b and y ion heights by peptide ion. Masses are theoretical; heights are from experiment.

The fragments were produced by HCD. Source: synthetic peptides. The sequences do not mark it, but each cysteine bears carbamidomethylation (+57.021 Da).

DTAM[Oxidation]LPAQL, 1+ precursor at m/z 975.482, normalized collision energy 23
ion 260.16: 3 y2
ion 428.25: 100 y4
ion 435.15: 15 b4
ion 541.33: 12 y5
ion 548.24: 30 b5
ion 645.29: 5 b6
ion 688.37: 7 y6
ion 716.33: 11 b7
ion 759.41: 3 y7
ion 844.39: 23 b8

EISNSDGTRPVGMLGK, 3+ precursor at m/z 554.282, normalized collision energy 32
ion 147.11: 16 y1
ion 204.13: 27 y2
ion 243.13: 9 b2
ion 317.22: 10 y3
ion 351.20: 1 y7++
ion 429.25: 2 y8++
ion 448.26: 2 y4
ion 479.78: 2 y9++
ion 505.28: 5 y5
ion 508.29: 43 y10++
ion 565.80: 20 y11++
ion 609.32: 48 y12++
ion 666.34: 25 y13++
ion 709.86: 100 y14++
ion 766.40: 4 y15++
ion 1130.60: 2 y11
ion 1217.63: 2 y12

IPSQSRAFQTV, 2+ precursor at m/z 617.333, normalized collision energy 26
ion 118.09: 2 y1
ion 211.14: 7 b2
ion 219.13: 15 y2
ion 298.18: 2 b3
ion 347.19: 3 y3
ion 426.23: 2 b4
ion 444.24: 1 b8++
ion 494.26: 3 y4
ion 508.27: 12 b9++
ion 558.79: 16 b10++
ion 560.79: 100 y10++
ion 669.37: 1 b6
ion 721.40: 2 y6
ion 740.40: 2 b7
ion 808.43: 6 y7
ion 887.47: 7 b8
ion 936.49: 5 y8
ion 1015.53: 12 b9
ion 1023.52: 29 y9
ion 1120.57: 17 y10

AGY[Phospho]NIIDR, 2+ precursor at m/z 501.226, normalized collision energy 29
ion 129.07: 16 b2
ion 175.12: 32 y1
ion 290.15: 50 y2
ion 372.10: 25 b3
ion 403.23: 100 y3
ion 437.20: 2 y6++
ion 465.71: 24 y7++
ion 486.14: 24 b4
ion 516.31: 32 y4
ion 599.22: 17 b5
ion 630.36: 47 y5
ion 712.31: 2 b6
ion 873.39: 40 y6
ion 930.41: 28 y7

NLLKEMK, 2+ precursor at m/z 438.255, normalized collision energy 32
ion 147.11: 33 y1
ion 228.13: 33 b2
ion 278.15: 48 y2
ion 324.69: 4 y5++
ion 341.22: 12 b3
ion 381.23: 19 y6++
ion 407.20: 21 y3
ion 535.29: 43 y4
ion 598.36: 14 b5
ion 648.37: 100 y5
ion 729.40: 3 b6
ion 761.46: 14 y6

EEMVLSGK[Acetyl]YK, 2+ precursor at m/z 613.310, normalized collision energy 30
ion 147.11: 15 y1
ion 259.09: 44 b2
ion 310.18: 10 y2
ion 390.13: 23 b3
ion 489.20: 3 b4
ion 537.30: 21 y4
ion 624.34: 67 y5
ion 737.42: 100 y6
ion 836.49: 29 y7
ion 967.53: 28 y8

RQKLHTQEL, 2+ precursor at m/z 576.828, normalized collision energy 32
ion 132.10: 10 y1
ion 285.17: 7 b2
ion 332.21: 19 b5++
ion 382.73: 20 b6++
ion 389.20: 5 y3
ion 413.26: 17 b3
ion 446.76: 68 b7++
ion 490.25: 7 y4
ion 511.28: 100 b8++
ion 526.35: 33 b4
ion 627.31: 19 y5
ion 663.40: 78 b5
ion 764.45: 27 b6
ion 892.51: 11 b7

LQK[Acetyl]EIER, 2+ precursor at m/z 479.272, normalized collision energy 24
ion 175.12: 7 y1
ion 242.15: 34 b2
ion 304.16: 7 y2
ion 358.70: 6 y5++
ion 412.26: 11 b3
ion 417.25: 8 y3
ion 422.73: 28 y6++
ion 541.30: 3 b4
ion 546.29: 22 y4
ion 654.38: 1 b5
ion 716.39: 100 y5
ion 783.42: 2 b6
ion 844.45: 11 y6